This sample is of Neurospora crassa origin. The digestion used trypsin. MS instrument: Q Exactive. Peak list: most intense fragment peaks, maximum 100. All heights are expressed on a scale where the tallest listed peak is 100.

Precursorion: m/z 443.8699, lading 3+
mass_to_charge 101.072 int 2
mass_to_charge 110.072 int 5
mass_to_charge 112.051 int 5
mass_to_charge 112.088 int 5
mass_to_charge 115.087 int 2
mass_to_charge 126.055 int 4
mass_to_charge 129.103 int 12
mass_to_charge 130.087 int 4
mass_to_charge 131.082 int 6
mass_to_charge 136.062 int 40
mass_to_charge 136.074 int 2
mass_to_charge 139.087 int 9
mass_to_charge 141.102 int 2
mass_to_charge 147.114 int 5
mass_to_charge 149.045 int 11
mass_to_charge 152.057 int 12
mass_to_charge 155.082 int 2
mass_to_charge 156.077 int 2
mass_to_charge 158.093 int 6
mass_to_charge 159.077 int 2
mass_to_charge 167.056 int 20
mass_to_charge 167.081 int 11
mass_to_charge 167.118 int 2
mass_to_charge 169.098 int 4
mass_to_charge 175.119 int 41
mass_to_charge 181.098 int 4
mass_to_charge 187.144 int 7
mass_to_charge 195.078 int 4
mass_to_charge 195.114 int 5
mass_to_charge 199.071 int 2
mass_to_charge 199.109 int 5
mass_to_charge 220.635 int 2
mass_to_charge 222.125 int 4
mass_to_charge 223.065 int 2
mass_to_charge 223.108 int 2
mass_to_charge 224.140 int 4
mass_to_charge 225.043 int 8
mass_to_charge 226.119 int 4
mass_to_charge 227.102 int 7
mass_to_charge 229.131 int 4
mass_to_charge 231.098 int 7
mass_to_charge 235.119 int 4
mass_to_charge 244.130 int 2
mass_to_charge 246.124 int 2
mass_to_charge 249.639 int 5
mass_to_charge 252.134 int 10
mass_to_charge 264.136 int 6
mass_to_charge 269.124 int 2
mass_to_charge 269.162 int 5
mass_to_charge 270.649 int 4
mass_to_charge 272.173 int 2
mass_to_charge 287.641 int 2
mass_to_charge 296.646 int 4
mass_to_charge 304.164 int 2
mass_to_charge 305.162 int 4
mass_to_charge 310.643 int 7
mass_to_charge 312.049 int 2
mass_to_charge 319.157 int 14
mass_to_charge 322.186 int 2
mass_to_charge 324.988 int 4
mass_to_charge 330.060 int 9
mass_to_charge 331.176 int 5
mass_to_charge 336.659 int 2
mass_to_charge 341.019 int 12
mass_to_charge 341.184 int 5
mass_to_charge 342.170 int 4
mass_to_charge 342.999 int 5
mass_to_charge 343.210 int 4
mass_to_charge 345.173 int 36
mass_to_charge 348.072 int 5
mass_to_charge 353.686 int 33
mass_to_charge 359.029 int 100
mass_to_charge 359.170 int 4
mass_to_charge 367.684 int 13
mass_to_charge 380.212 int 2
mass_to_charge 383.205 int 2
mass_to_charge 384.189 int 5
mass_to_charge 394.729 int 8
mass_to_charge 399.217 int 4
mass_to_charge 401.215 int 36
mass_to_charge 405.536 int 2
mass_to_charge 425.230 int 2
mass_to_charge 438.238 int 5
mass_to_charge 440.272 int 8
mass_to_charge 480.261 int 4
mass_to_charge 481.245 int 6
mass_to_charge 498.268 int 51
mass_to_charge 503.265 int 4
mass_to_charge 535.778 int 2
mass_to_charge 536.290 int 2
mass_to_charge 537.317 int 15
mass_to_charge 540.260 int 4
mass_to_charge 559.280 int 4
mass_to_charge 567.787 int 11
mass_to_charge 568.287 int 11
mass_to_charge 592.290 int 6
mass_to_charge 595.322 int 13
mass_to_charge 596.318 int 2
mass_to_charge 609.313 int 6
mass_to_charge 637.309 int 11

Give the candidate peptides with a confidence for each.
PERGQS(+79.97)PPPER
Conf.: 99%

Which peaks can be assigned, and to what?
y4 at 498.268, y1 at 175.119, y3 at 401.215, b6-H3PO4++ at 319.157, b7-H3PO4++ at 367.684, y5 at 595.322, b6-H3PO4 at 637.309, b5 at 568.287, y10-H3PO4++ at 567.787, b2 at 227.102, y4-NH3 at 481.245, y1-NH3 at 158.093, y3-NH3 at 384.189, imm R-NH3 at 112.088, y4++ at 249.639, a2 at 199.109, y4-H2O at 480.261, y9-H3PO4++ at 503.265, b3 at 383.205, imm Q at 101.072, y2 at 304.164

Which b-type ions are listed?
b2, b3 and b5.

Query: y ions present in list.
y1, y2, y3, y4 and y5.